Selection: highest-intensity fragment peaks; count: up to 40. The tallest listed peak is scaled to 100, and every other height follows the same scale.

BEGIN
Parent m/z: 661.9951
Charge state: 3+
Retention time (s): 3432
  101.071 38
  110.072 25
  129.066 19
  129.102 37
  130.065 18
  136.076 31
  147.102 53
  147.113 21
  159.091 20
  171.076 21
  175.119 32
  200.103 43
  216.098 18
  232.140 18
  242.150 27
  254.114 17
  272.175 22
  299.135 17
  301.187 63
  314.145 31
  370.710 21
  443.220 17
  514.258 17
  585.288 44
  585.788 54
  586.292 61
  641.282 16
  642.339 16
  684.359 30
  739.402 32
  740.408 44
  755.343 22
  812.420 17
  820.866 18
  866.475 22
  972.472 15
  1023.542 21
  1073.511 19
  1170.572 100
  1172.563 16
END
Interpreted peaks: 175.119 is y1 | 443.220 is y3 | 514.258 is y4 | 585.288 is y5 | 684.359 is y6 | 812.420 is y7 | 1073.511 is y10 | 1170.572 is y11 | 585.788 is y11++ | 642.339 is y12++ | 129.066 is b2 | 216.098 is b3 | 1172.563 is b13 | 299.135 is b4-H2O | 101.071 is a2 | 200.103 is internal AQ | 242.150 is internal QL | 314.145 is internal NAQ | 110.072 is imm. H | 586.292 is y11++ 13C
Candidate: AGSTANAQLPSSSQVAAHMR 99%
Elemental formula: C80H134N28O29S; Calculated mass: 1982.9592 Da; Share of listed intensity explained: 55%; Organism: Chlamydomonas reinhardtii; Residues whose order the peaks leave open: A1-G2, T4-Q8, H18-M19

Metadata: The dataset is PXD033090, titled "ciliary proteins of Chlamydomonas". Organism(s): Chlamydomonas reinhardtii. Sample details: strain: 21gr (CC-1690, mt+); genotype: wild type; material: cilia. Protease for the digest: trypsin. Spectra were recorded on Q Exactive HF using HCD fragmentation.